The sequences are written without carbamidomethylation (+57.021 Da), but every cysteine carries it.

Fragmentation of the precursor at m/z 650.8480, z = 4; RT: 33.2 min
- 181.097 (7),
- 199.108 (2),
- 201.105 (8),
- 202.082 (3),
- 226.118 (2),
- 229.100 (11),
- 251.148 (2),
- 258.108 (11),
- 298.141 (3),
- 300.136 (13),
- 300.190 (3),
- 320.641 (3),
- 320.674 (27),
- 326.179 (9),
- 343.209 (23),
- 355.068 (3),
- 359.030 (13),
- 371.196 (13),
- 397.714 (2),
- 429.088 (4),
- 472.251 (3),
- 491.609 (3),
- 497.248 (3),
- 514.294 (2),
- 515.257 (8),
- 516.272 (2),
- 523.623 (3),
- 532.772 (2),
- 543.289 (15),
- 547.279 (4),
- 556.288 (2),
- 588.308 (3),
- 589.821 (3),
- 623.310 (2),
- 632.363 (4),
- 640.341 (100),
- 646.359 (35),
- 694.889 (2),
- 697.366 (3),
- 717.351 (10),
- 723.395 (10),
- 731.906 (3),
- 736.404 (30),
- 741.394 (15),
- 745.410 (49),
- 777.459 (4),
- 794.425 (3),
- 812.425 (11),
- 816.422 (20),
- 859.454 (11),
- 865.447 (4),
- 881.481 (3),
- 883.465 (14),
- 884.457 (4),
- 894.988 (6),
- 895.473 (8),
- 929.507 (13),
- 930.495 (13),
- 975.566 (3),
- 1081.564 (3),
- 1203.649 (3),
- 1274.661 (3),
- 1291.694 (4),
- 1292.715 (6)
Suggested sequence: SNNKAPARIEPLPTPMAATPAEPAR
Match confidence: 99%
Formula: C112H186N34O35S; Bonds covered: 14 of 24; Source protein: Bactofilin A BacA (bacA, A0A0H3C8L7); Precursor neutral mass: 2599.363 Da; Residues the ladder does not order: S1-N2, N3-A5, P6-E10, P15-M16, P23-R25
Peak assignments: y3 343.209, y4 472.251, y5 543.289, y6 640.341, y6++ 320.674, y7 741.394, y7++ 371.196, y8 812.425, y9 883.465, y11++ 556.288, b2 202.082, b5 515.257, b10 1081.564, b11++ 589.821, b12++ 646.359, b13++ 694.889, b14++ 745.410, b16++ 859.454, b18++ 930.495, y3-NH3 326.179, y6-NH3 623.310, y8-H2O 794.425, y8-H2O++ 397.714, y9-H2O 865.447, y11-H2O++ 547.279, b5-H2O 497.248, b6-NH3++ 298.141, b10-NH3++ 532.772, b14-H2O++ 736.404, int PT-H2O 181.097, int PT 199.108, int PM-CO 201.105, int PM 229.100, int PMA 300.136

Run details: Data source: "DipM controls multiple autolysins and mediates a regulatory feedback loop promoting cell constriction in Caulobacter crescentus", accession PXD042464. This sample is of Caulobacter vibrioides origin. The sample: strain: NA1000 derivative; material: cells; extract: anti-FLAG co-immunoprecipitation after formaldehyde crosslinking. Digestion protease: trypsin. Instrument and fragmentation method: Q Exactive Plus, HCD.